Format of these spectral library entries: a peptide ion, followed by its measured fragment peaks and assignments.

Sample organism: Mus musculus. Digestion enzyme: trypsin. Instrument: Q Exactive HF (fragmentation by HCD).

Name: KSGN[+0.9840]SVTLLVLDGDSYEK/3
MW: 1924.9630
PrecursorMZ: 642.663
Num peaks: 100
120.08 793
129.07 90
129.10 797 y1-H2O
130.09 233 y1-NH3
136.08 573 immonium Y
141.10 342
143.12 142
147.11 277 y1
156.08 91
157.13 95
159.09 123
169.10 763
169.13 89
171.11 101
171.15 105
173.13 130
175.12 461
183.11 181
183.15 111
185.13 84
185.16 442
187.11 345
187.14 351
191.12 76
197.13 200
199.15 86
199.18 400
200.14 190
201.12 270
211.14 78
213.16 183
215.10 113
215.14 379
217.14 184
219.11 93
221.09 112
223.11 147
227.18 745
228.13 96
229.12 330
230.11 86
233.16 135
235.11 639
240.14 121
243.13 123
251.10 109
258.14 229 y2-H2O
262.12 198
263.10 583
276.16 211 y2
280.17 79
282.18 78
298.18 96
304.15 100
316.17 771
328.19 402 int. VLD
340.26 474
368.16 100
385.26 101
385.71 210 b8-H2O 2+
388.18 118 b4
394.14 271
394.71 75 b8 2+
397.29 86
401.25 196
423.24 144
429.25 79
439.22 173 y3
442.28 293
526.25 377 y4
529.35 252
548.32 88
574.28 128 b6
586.30 77
652.31 437
657.32 345 b7-H2O
675.33 318 b7
676.32 97
698.30 655 y6
729.90 78
759.40 211
763.34 155
770.41 213 b8-H2O
780.36 426
788.41 999 b8
813.33 854 y7
843.46 198
854.51 718
858.47 272
883.49 105 b9-H2O
893.45 287
901.50 703 b9
910.42 121
926.41 759 y8
957.54 87
1000.57 194 b10
1001.58 227 b10 isotope
1024.49 114
1025.48 273 y9
1115.65 81
Confidence in the match: 95%

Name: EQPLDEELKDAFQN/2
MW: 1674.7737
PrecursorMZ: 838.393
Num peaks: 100
120.08 951 immonium F
129.07 646
129.10 551
130.07 65
130.09 118
133.06 196 y1
136.08 422
141.10 58
143.12 84
147.08 214
147.11 183
155.08 64
156.08 80
157.10 84
157.13 74
159.08 57
159.09 111
169.10 66
169.13 96
171.11 66
173.13 64
175.12 275
183.11 72
183.15 872
185.09 89
185.13 74
185.16 66
187.14 91
195.08 68
197.13 106
199.11 58
199.18 70
200.14 111
201.12 157
205.10 77
211.14 465
212.10 117
213.09 91
215.14 120
216.10 69
217.14 69
223.07 153
223.11 104
226.08 99
226.12 100
227.07 146
227.18 66
228.13 77
229.12 74
230.11 69 a2
240.10 500 b2-H2O
241.08 181 b2-NH3
242.15 69
242.19 57
243.11 302 y2-H2O
243.13 71
244.09 344 y2-NH3
245.07 100
251.10 67
258.11 385 b2
261.12 187 y2
261.16 64
276.13 202
276.17 147
280.13 210
282.18 58
288.20 175
298.18 71
326.17 606 int. PLD
337.15 138 b3-H2O
348.16 62
355.16 63 b3
357.18 98
358.21 112
374.12 116 int. DEE
455.21 191 int. PLDE
473.24 64
487.20 80 int. LDEE
490.27 205
561.30 59
584.26 246 int. PLDEE
590.29 75
670.37 195
697.34 170 int. PLDEEL
722.34 167 y6
723.36 66
789.93 999
825.43 87
835.43 77 y7
940.46 79
964.46 57
1011.50 129
1076.50 61 y9-NH3
1093.52 64 y9
1158.57 80
1208.55 130 y10
1286.62 73
1401.69 59
1418.67 62 y12
1419.69 81
Confidence in the match: 99%